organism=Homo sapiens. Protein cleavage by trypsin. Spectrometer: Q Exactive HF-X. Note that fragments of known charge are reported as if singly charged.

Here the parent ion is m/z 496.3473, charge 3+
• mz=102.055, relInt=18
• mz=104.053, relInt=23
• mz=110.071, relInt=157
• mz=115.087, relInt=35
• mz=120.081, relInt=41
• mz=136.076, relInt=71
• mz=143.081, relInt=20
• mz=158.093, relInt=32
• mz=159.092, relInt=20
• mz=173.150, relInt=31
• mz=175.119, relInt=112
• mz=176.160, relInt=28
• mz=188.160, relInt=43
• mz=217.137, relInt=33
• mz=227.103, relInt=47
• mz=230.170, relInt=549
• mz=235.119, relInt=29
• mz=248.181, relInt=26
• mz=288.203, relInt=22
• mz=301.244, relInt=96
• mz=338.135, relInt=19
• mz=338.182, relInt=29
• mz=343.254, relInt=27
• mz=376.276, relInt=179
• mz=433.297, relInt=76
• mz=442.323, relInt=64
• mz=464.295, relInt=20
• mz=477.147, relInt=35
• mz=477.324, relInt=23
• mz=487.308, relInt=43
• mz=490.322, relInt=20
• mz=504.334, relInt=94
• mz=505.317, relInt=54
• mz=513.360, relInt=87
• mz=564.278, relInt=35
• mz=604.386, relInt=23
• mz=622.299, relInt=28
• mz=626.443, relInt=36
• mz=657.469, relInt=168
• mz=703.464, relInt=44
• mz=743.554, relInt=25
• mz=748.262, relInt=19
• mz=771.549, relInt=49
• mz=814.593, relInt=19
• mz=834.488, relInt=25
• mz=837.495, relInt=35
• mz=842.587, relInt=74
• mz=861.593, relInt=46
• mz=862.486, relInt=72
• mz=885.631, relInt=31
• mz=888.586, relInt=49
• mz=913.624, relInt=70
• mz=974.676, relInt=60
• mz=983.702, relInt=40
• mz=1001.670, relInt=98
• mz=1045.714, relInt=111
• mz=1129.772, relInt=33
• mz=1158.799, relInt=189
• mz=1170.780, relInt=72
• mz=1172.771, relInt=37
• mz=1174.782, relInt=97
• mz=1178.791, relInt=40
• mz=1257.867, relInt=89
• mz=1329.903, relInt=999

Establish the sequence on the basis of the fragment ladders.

Precursor at m/z 496.3473 and 3+, hence neutral mass 1486.020 Da.

y ions in order from the C-terminus, measured from water plus a proton (19.018):
y1 376.276: +357.258 = K(+229.16)
y2 433.297: +57.021 = G
y3 504.334: +71.037 = A
y4 861.593: +357.259 = K(+229.16)
y5 974.676: +113.083 = L/I
y6 1045.714: +71.038 = A
y7 1158.799: +113.085 = L/I
Mass difference, last y ion to MH+: 328.23 = V with the terminal +229.16

Take a proton (1.007) as the start and read the b series from the N-terminus:
b2 442.323: +441.316 = tentatively L/I + V, after taking off the terminal +229.16, order unknown
b3 513.360: +71.037 = A
b4 626.443: +113.083 = L/I
b5 983.702: +357.259 = K(+229.16)
The gap from the last b ion to the whole peptide (MH+, less water) is 485.31, which corresponds to tentatively K(+229.16) + Q, order unknown

The assignment is (tmt)-VIALK(tmt)AGK(tmt), and calculation gives its mass as 1486.022 Da. The masses do not tell L from I, so that choice is not read from the ladders.

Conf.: 99%
Peak identities: 230.170: cleaved tag; 1158.799: y7; 376.276: y1; 1045.714: y6; 301.244: a1; 504.334: y3; 513.360: b3; 433.297: y2; 442.323: b2; 974.676: y5; 861.593: y4; 487.308: y3-NH3; 983.702: b5; 626.443: b4